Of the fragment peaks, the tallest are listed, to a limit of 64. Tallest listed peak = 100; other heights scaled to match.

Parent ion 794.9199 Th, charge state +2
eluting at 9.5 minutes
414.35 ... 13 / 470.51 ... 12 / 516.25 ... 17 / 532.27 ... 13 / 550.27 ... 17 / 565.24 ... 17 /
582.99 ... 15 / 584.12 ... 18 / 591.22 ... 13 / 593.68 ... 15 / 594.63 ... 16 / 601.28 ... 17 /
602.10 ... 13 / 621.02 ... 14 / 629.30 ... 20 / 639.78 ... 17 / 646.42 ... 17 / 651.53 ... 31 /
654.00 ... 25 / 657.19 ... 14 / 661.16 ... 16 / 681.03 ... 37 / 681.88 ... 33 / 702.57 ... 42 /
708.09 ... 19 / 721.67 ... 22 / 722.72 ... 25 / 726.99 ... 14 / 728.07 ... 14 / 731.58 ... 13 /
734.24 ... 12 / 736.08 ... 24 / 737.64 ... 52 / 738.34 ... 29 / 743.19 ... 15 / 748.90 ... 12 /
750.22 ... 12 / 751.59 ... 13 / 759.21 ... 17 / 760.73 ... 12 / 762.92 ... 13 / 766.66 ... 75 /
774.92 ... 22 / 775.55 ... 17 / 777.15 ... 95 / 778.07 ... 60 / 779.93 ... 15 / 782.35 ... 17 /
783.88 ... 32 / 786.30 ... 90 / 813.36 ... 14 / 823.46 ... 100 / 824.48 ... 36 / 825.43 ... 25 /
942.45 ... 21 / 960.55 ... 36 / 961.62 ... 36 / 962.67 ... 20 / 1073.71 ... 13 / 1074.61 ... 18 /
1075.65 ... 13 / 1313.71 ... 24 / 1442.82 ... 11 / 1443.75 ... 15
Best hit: DTADLIHPSHLIEK
Confidence: very high
Modifications: none
Chemical formula: C70H113N19O23
Precursor mass error: -0.3 ppm
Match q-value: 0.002
Source protein: HAUS augmin-like complex subunit 2 (Haus2, Q9CQS9)
Residues: 75-88
Taxon: Mus musculus
Measured neutral mass: 1587.825 Da
Fragment assignments:
ion	m/z
y7	823.46
prec-H2O²⁺	786.30
y13²⁺	737.64
y7 iso1	824.48
y8	960.55
y11²⁺	651.53
b12	1313.71
b6	629.30
b5	516.25
a6 or b11²⁺	601.28
y9	1073.71
b13	1442.82

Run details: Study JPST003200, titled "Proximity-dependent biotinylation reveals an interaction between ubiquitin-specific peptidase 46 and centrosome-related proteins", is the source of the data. Sample: Mus musculus. The protein sample was treated with trypsin for digestion. Fragment tolerance: 0.5 m/z.